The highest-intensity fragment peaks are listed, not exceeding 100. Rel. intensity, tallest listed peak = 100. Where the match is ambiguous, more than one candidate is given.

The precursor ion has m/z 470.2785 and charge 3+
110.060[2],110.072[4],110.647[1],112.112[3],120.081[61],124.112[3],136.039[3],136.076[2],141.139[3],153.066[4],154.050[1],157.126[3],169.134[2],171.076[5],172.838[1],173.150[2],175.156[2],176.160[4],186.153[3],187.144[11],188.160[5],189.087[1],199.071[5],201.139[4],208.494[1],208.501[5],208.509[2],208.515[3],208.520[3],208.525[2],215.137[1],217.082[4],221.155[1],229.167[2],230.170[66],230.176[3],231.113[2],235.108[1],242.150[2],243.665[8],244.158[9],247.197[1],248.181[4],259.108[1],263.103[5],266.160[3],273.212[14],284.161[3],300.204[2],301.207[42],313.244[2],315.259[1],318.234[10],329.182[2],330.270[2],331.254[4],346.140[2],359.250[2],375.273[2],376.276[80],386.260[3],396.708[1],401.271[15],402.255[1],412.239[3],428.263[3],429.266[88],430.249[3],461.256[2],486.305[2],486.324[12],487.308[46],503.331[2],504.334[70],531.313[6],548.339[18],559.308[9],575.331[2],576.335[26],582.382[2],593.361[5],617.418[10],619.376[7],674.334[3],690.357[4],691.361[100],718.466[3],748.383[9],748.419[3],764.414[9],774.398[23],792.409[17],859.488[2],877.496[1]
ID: [+229.1629]-AQFDTLQK[+229.1629], confident
Modifications: a TMT 6/10/11-plex tag on the N-terminus and a TMT 6/10/11-plex tag on K8 | Monoisotopic mass: 1407.8128 Da | Share of listed intensity explained: 80% | Cleavages seen: 7 of 7 | Species: Homo sapiens | Neutral mass: 1407.814 Da
Peak identities:
b4	691.361
b2	429.266
y1	376.276
y2	504.334
tag ion	230.170
immonium F	120.081
y2-NH3	487.308
b1	301.207
b3	576.335
b5-H2O	774.398
a3	548.339
b5	792.409
a2	401.271
a1	273.212
y2-H2O	486.324
internal-TL-CO	187.144
y3	617.418
b3-NH3	559.308
a5	764.414
y2-NH3 2+	244.158
internal-FD	263.103
internal-DT-H2O	199.071
internal-DT	217.082
y4	718.466
b2-NH3	412.239
b4-NH3	674.334
y1-NH3	359.250
internal-LQ	242.150
internal-DT-CO	189.087
internal-FD-CO	235.108
internal-TL	215.137

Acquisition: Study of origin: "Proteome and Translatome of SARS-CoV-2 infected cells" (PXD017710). The sample originates from Homo sapiens. Digestion was done with trypsin. The fragmentation method was HCD, and the measurements were made on Q Exactive HF.